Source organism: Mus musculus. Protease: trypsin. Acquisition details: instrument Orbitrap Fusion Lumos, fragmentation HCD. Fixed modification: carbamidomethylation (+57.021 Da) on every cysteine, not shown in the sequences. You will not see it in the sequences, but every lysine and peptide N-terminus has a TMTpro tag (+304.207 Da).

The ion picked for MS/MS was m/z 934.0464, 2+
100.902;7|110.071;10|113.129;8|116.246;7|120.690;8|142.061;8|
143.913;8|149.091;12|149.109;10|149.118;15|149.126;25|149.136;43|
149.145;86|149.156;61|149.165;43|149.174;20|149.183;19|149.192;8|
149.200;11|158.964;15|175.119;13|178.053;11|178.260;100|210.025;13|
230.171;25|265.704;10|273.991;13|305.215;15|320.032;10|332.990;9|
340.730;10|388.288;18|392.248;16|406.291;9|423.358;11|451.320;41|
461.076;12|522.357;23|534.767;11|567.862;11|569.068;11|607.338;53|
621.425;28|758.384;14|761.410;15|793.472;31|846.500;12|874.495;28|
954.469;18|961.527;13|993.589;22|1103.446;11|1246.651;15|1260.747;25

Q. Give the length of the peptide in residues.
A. The peptide is 13 residues long.

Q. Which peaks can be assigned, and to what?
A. 451.32: y1, 522.36: y2, 621.43: y3, 793.47: y5, 993.59: y7, 1260.75: y10, 392.25: b1, 607.34: b3, 761.41: b5, 874.50: b6, 961.53: b7, 1246.65: b10, 846.50: a6, 305.22: cleaved tag

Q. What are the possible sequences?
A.
1. STNPGISIGDVAK (very high)

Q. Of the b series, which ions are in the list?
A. b1, b3, b5, b6, b7 and b10.

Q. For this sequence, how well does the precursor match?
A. The m/z calculates to 934.0427, so the error is +4.0 ppm.